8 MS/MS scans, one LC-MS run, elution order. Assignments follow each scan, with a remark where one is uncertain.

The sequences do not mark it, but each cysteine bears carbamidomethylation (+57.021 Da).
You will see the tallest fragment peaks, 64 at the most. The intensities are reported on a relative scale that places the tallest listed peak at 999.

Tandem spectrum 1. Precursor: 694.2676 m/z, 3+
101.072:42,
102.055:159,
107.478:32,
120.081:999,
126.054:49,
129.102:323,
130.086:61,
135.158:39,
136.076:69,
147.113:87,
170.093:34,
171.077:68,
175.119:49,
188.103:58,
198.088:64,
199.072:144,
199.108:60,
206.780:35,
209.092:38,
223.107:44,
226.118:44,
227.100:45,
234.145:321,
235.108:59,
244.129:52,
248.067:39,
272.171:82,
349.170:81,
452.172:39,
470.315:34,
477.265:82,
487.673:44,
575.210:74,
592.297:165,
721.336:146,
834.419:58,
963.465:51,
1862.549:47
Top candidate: QS(+79.97)FDDNDSEELEDKDSK
Confidence: 85%
Alternatives: QSFDDNDS(+79.97)EELEDKDSK (confidence 15%)
Bond coverage: 8 of 16; Protein match: Eukaryotic translation initiation factor 5B (EIF5B, O60841); Order taken from the database: Q1-E9
Peak annotations under the best match: 120.081 -> imm F | 129.102 -> y1-H2O | 234.145 -> y2 | 592.297 -> y5 | 102.055 -> imm E | 721.336 -> y6 | 147.113 -> y1 | 477.265 -> y4 | 349.170 -> y3 | 575.210 -> b5-H3PO4 | 198.088 -> b2-H3PO4 | 130.086 -> y1-NH3 | 834.419 -> y7 | 244.129 -> int(DK) | 963.465 -> y8 | 101.072 -> a1

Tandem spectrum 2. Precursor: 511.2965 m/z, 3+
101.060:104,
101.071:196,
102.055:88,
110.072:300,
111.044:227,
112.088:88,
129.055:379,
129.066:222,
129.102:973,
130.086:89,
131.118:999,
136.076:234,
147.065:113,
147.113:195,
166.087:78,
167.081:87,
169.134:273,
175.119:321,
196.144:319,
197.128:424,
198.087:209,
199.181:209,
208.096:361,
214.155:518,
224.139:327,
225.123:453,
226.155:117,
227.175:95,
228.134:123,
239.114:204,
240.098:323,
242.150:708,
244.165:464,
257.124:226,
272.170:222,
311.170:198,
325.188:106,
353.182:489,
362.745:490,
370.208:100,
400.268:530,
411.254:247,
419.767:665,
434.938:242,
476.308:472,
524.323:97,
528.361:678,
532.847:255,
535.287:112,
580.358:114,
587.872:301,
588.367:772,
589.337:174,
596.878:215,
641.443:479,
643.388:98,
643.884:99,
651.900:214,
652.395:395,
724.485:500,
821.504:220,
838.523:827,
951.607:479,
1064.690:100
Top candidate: IQQLLNT(+79.97)LKRPK
Confidence: 99%
Bond coverage: 7 of 11; Order taken from the database: I1-Q2, L4-T7
Peak annotations: 129.102 -> y1-H2O | 838.523 -> y7-H3PO4 | 242.150 -> b2 | 528.361 -> y4 | 419.767 -> y7-H3PO4²⁺ | 400.268 -> y3 | 214.155 -> a2 | 724.485 -> y6-H3PO4 | 362.745 -> y6-H3PO4²⁺ | 353.182 -> b3-NH3 | 641.443 -> y5 | 951.607 -> y8-H3PO4 | 476.308 -> y8-H3PO4²⁺ | 244.165 -> y2 | 225.123 -> b2-NH3 | 224.139 -> b2-H2O | 532.847 -> y9-H3PO4²⁺ | 257.124 -> int(QQ) | 596.878 -> y10-H3PO4²⁺ | 199.181 -> int(LL-CO) | 101.071 -> imm Q | 147.113 -> y1 | 228.134 -> int(LN) | 226.155 -> y2-H2O | 370.208 -> b3 | 1064.690 -> y9-H3PO4 | 227.175 -> int(LL) | 130.086 -> y1-NH3 | 112.088 -> imm R-NH3

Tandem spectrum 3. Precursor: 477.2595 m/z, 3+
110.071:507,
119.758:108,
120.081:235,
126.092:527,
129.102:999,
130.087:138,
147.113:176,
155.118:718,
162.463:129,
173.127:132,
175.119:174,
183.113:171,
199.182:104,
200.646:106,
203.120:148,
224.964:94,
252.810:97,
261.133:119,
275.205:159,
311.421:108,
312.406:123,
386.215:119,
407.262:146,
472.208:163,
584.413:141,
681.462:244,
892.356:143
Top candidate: S(+79.97)LVMHTPPVLKK
Confidence: 85%
Alternatives: SLVMHT(+79.97)PPVLKK (confidence 10%)
Bond coverage: 5 of 11; Protein match: Proliferation marker protein Ki-67 (MKI67, P46013); Order taken from the database: S1-T6, V9-L10
Peak annotations under the best match: 129.102 -> y1-H2O | 110.071 -> imm H | 681.462 -> y6 | 147.113 -> y1 | 183.113 -> b2-H3PO4 | 472.208 -> b8²⁺ | 275.205 -> y2 | 407.262 -> int(PPVL) | 584.413 -> y5 | 130.087 -> y1-NH3

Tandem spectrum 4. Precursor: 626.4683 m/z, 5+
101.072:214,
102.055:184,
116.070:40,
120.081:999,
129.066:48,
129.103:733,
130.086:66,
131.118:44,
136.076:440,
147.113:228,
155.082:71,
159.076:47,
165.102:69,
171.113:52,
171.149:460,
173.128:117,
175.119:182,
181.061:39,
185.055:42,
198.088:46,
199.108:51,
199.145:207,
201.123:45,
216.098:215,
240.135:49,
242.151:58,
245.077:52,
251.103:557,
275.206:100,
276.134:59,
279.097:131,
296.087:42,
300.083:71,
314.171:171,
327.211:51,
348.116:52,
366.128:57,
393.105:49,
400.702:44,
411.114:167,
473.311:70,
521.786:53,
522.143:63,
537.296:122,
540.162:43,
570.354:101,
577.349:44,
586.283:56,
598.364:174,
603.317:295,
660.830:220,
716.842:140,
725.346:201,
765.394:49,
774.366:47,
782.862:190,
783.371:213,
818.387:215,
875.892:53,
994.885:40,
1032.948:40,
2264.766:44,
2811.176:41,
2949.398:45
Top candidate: VVDYS(+79.97)QFQESDDADEDYGRDSGPPTKK
Confidence: 45%
Alternatives: VVDYSQFQES(+79.97)DDADEDYGRDSGPPTKK (confidence 35%); VVDY(+79.97)SQFQESDDADEDYGRDSGPPTKK (confidence 10%)
Protein match: Nuclear ubiquitous casein and cyclin-dependent kinase substrate 1 (NUCKS1, Q9H1E3)
Peak annotations under the best match: 120.081 -> imm F | 129.103 -> y1-H2O | 251.103 -> int(DY-CO) | 171.149 -> a2 | 136.076 -> imm Y | 603.317 -> y11²⁺ | 147.113 -> y1 | 660.830 -> y12²⁺ | 818.387 -> y15²⁺ | 101.072 -> imm Q | 199.145 -> b2 | 725.346 -> y13²⁺ | 782.862 -> y14²⁺ | 102.055 -> imm E | 314.171 -> b3 | 716.842 -> y13-NH3²⁺ | 279.097 -> int(DY) | 570.354 -> y5 | 275.206 -> y2 | 155.082 -> int(GP) | 473.311 -> y4 | 130.086 -> y1-NH3 | 276.134 -> int(QF) | 521.786 -> y10²⁺ | 875.892 -> y16²⁺ | 245.077 -> int(DE) | 171.113 -> int(PT-CO) | 199.108 -> int(PT) | 774.366 -> y14-NH3²⁺ | 1032.948 -> y19-NH3²⁺

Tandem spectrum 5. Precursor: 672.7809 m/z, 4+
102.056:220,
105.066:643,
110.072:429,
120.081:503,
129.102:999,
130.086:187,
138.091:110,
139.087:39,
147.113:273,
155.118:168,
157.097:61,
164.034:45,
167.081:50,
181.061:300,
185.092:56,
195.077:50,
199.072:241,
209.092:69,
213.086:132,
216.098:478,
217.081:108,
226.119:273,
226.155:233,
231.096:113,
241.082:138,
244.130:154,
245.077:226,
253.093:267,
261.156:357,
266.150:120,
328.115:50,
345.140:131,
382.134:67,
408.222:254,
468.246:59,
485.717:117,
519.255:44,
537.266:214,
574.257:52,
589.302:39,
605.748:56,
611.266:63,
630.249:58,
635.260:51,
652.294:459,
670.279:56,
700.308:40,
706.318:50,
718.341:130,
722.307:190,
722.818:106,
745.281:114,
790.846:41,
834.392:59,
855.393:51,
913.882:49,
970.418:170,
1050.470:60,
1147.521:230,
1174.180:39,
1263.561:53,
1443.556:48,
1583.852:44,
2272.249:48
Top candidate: SQEEPKDTFEHDPSES(+79.97)IDEFNK
Confidence: 75%
Alternatives: SQEEPKDTFEHDPS(+79.97)ESIDEFNK (confidence 20%)
Protein match: Bcl-2-associated transcription factor 1 (BCLAF1, Q9NYF8)
Peak annotations under the best match: 129.102 -> y1-H2O | 120.081 -> imm F | 216.098 -> b2 | 652.294 -> y5 | 110.072 -> imm H | 261.156 -> y2 | 147.113 -> y1 | 253.093 -> int(HD) | 408.222 -> y3 | 199.072 -> b2-NH3 | 226.155 -> int(PK) | 1147.521 -> y10-H3PO4 | 245.077 -> int(DE) | 102.056 -> imm E | 537.266 -> y4 | 722.307 -> b12²⁺ | 130.086 -> y1-NH3 | 244.130 -> y2-NH3 | 213.086 -> int(DP) | 345.140 -> b3 | 718.341 -> int(PKDTFE) | 217.081 -> int(DT) | 382.134 -> int(EHD) | 157.097 -> int(PS-CO) | 1050.470 -> y9-H3PO4 | 834.392 -> y7-H3PO4 | 185.092 -> int(PS) | 167.081 -> int(PS-H2O) | 328.115 -> b3-NH3 | 519.255 -> y4-H2O | 700.308 -> y12-H3PO4²⁺ | 589.302 -> int(PKDTF)

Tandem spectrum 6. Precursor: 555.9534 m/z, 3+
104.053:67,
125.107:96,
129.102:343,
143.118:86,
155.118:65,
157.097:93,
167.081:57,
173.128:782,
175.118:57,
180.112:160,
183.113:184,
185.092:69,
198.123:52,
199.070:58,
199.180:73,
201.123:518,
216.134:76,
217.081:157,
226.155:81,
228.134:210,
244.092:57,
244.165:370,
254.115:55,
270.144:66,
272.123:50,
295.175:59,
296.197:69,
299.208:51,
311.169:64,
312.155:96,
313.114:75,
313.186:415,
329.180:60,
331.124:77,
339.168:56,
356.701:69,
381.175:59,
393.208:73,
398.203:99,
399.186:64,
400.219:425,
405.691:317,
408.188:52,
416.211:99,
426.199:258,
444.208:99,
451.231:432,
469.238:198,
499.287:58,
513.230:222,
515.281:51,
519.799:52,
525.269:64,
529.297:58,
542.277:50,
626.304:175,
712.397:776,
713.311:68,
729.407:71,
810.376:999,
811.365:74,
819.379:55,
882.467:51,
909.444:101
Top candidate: LSLSEGGLVPSSKS(+79.97)PK
Confidence: 85%
Bond coverage: 4 of 15; Protein match: Charged multivesicular body protein 7 (CHMP7, Q8WUX9); Order taken from the database: L1-S2, L3-L8, P10-S14, P15-K16
Peak annotations: 810.376 -> y7 | 173.128 -> a2 | 712.397 -> y7-H3PO4 | 201.123 -> b2 | 400.219 -> int(PSSK) | 313.186 -> y3-H3PO4 | 244.165 -> y2 | 129.102 -> y1-H2O | 405.691 -> y7²⁺ | 228.134 -> int(GGL) | 183.113 -> b2-H2O | 217.081 -> int(SE) | 909.444 -> y8 | 157.097 -> y3-H3PO4²⁺ | 226.155 -> y2-H2O | 331.124 -> int(SEGG) | 216.134 -> int(SK) | 296.197 -> b3-H2O | 185.092 -> int(PS) | 356.701 -> y7-H3PO4²⁺ | 199.070 -> int(SE-H2O) | 244.092 -> int(EGG) | 167.081 -> int(PS-H2O) | 254.115 -> int(PSS-H2O) | 519.799 -> y11-H3PO4²⁺ | 198.123 -> int(SK-H2O) | 272.123 -> int(PSS)

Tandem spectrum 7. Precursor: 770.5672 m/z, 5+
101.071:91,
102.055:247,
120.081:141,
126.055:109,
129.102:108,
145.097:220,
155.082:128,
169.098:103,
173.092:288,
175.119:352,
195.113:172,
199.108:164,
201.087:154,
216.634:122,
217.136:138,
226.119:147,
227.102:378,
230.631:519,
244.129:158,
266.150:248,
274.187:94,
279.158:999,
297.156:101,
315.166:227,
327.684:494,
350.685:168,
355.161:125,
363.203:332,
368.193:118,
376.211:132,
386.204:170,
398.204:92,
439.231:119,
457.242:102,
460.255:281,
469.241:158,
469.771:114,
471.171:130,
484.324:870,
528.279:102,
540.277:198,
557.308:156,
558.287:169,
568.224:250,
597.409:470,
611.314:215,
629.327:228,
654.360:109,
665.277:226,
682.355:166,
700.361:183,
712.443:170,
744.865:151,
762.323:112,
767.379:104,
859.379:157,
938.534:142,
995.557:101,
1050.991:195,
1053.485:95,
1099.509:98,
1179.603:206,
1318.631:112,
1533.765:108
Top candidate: TAATAAAAAAEPPAPPPPPPPEEDPEQDS(+79.97)GPEDLPLVR
Confidence: 90%
Bond coverage: 12 of 37; Protein match: Retinoblastoma-associated protein (RB1, P06400); Order taken from the database: T1-A2, T4-A7, A10-S29, P31-E32, P35-L36
Peak annotations: 484.324 -> y4 | 597.409 -> y5 | 227.102 -> int(EP) | 175.119 -> y1 | 363.203 -> int(PPAP) | 173.092 -> b2 | 460.255 -> int(PPAPP) | 568.224 -> int(PPEED) | 266.150 -> int(PPA) | 102.055 -> imm E | 629.327 -> b8 | 315.166 -> int(AATA) | 665.277 -> int(PPPEED) | 145.097 -> a2 | 611.314 -> b8-H2O | 1179.603 -> y11-H3PO4 | 540.277 -> b7-H2O | 1050.991 -> y19-H3PO4²⁺ | 700.361 -> b9 | 195.113 -> int(PP) | 712.443 -> y6 | 558.287 -> b7 | 682.355 -> b9-H2O | 199.108 -> int(EP-CO) | 244.129 -> b3 | 469.241 -> b6-H2O | 557.308 -> int(PPAPPP) | 201.087 -> int(AE) | 226.119 -> b3-H2O | 938.534 -> y8 | 471.171 -> int(PEED) | 155.082 -> b2-H2O | 355.161 -> int(PEQ) | 469.771 -> y8²⁺ | 1533.765 -> y14-H3PO4 | 767.379 -> y14-H3PO4²⁺ | 169.098 -> int(PA) | 995.557 -> y9 | 1099.509 -> y20-H3PO4²⁺ | 274.187 -> y2 | 398.204 -> b5-H2O | 101.071 -> imm Q

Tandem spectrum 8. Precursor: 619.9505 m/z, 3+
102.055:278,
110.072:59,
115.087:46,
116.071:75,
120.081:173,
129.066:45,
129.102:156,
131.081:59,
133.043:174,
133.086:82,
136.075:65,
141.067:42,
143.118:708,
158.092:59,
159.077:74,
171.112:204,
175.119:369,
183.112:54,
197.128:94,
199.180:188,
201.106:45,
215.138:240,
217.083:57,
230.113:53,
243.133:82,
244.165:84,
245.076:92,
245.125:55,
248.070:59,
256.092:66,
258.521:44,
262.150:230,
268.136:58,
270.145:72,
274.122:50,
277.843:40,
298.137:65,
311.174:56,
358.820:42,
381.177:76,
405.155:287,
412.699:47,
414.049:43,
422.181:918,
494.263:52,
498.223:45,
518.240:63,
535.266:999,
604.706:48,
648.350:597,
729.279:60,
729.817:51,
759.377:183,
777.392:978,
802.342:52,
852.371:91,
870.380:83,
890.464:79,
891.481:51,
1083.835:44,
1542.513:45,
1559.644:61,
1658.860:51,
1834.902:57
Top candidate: GLGTDEDS(+79.97)LIEIICSR
Confidence: 80%
Alternatives: GLGT(+79.97)DEDSLIEIICSR (confidence 15%)
Peak annotations under the best match: 535.266 -> y4 | 777.392 -> y6 | 422.181 -> y3 | 143.118 -> a2 | 648.350 -> y5 | 175.119 -> y1 | 405.155 -> y3-NH3 | 102.055 -> imm E | 215.138 -> int(IE-CO) | 262.150 -> y2 | 171.112 -> b2 | 759.377 -> y6-H2O | 133.043 -> imm C(cam) | 245.076 -> int(DE) | 870.380 -> b9-H3PO4 | 243.133 -> int(IE) | 159.077 -> int(GT) | 518.240 -> y4-NH3 | 248.070 -> int(CS) | 131.081 -> int(GT-CO) | 158.092 -> y1-NH3 | 268.136 -> y4²⁺ | 217.083 -> int(TD) | 311.174 -> b4-H2O | 245.125 -> y2-NH3 | 274.122 -> int(IC) | 141.067 -> int(GT-H2O)

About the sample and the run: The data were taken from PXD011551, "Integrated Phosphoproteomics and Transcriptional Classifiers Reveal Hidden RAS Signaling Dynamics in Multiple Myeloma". Species of origin: Homo sapiens. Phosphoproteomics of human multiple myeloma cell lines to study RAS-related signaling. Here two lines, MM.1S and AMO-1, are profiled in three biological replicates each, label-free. Experimental condition: health: multiple myeloma; strain: MM.1S; extract: phosphopeptide enrichment (Fe3+-IMAC). The digesting enzyme was trypsin. MS2 spectra: HCD, acquired on Q Exactive Plus.